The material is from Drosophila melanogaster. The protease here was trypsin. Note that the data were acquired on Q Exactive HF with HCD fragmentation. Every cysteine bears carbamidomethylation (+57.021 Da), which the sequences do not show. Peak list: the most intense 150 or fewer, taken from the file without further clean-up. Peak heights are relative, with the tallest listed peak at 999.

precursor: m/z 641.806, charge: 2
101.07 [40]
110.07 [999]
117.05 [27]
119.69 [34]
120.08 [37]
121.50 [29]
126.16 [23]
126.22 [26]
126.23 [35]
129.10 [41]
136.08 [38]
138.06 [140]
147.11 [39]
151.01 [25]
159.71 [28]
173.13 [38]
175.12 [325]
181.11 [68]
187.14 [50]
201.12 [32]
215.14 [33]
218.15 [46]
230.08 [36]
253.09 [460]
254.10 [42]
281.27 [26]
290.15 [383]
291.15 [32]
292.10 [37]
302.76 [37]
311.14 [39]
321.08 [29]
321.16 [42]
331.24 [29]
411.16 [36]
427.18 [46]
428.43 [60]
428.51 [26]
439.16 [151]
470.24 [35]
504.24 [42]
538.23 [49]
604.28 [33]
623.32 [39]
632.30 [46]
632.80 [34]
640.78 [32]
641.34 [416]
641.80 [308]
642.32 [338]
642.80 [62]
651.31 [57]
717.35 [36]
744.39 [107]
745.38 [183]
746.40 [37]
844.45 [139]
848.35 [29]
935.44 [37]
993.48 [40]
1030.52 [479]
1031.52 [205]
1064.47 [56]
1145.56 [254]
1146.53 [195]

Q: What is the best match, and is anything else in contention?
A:
1. HDGEVIQVDDR (very strong, 99%)

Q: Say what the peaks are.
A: 101.07 [immonium Q]; 110.07 [immonium H]; 175.12 [y1+]; 253.09 [b2+]; 254.10 [b2+ isotope]; 290.15 [y2+]; 291.15 [y2+ isotope]; 292.10 [b3-H2O+]; 411.16 [a4+]; 439.16 [b4+]; 504.24 [y4+]; 538.23 [b5+]; 632.30 [y5+]; 641.80 [prec++]; 651.31 [b6+]; 745.38 [y6+]; 844.45 [y7+]; 993.48 [b9+]; 1030.52 [y9+]; 1031.52 [y9+ isotope]; 1145.56 [y10+]